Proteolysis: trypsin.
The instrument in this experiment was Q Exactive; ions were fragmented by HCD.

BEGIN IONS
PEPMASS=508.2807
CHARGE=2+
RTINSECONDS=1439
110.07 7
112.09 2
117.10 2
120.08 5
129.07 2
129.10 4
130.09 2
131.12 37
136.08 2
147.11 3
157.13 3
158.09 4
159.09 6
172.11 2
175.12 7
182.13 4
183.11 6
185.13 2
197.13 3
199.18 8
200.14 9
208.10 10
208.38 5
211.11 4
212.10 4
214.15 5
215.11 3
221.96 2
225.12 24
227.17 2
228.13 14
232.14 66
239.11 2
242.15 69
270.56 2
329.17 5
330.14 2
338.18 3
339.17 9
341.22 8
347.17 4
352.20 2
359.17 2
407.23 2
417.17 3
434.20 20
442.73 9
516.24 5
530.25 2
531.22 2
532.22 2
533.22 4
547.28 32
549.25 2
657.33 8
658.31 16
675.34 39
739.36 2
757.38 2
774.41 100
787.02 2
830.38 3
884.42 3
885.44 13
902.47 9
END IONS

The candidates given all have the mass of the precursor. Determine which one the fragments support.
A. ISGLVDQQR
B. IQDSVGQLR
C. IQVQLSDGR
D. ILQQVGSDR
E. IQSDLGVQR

Choose C, IQVQLSDGR.

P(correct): 99%
Interpreted peaks: 112.09 = imm(R-NH3) | 158.09 = y1-NH3+ | 175.12 = y1+ | 200.14 = internal QV-CO | 214.15 = a2+ | 215.11 = y2-NH3+ | 225.12 = b2-NH3+ | 228.13 = internal QV | 232.14 = y2+ | 242.15 = b2+ | 329.17 = y6-H2O++ | 330.14 = y3-NH3+ | 341.22 = b3+ | 347.17 = y3+ | 417.17 = y4-NH3+ | 434.20 = y4+ | 442.73 = y8-H2O++ | 547.28 = y5+ | 657.33 = y6-H2O+ | 658.31 = y6-NH3+ | 675.34 = y6+ | 757.38 = y7-NH3+ | 774.41 = y7+ | 885.44 = y8-NH3+ | 902.47 = y8+